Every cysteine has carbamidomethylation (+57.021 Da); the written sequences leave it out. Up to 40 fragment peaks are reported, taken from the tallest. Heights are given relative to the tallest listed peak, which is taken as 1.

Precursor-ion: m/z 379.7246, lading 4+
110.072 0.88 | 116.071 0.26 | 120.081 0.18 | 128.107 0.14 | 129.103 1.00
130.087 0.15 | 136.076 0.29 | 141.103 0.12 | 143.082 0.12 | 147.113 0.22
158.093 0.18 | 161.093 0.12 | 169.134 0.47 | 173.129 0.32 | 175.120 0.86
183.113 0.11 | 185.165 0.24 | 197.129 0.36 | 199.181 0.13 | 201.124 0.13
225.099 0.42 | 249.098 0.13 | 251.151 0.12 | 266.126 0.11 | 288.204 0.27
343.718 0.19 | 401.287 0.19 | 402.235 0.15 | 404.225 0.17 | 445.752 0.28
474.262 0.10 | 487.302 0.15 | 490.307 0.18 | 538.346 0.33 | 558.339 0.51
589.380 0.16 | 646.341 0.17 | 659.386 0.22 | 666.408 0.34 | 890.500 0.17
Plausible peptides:
1. STKPVISHQHLIR | 99%
Modified residues: none | Elemental formula: C67H114N22O18 | Theoretical neutral mass: 1514.8681 Da | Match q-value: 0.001 | From protein: Large ribosomal subunit protein mL67 (mhr1, Q7RYM5) | Location: 100-112 | Neutral mass: 1514.869 Da | Cleavage: one end was not made by the enzyme
Annotation:
imm. H 110.07
y1-NH3 158.09
a2 161.09
y1 175.12
y2 288.20
y3 401.29
y6++ 402.24
y7++ 445.75
y4 538.35
y5 666.41
y7 890.50

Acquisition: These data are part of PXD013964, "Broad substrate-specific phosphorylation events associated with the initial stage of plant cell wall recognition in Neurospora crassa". Organism(s): Neurospora crassa. The proteins underwent trypsin digestion. MS instrument: Q Exactive.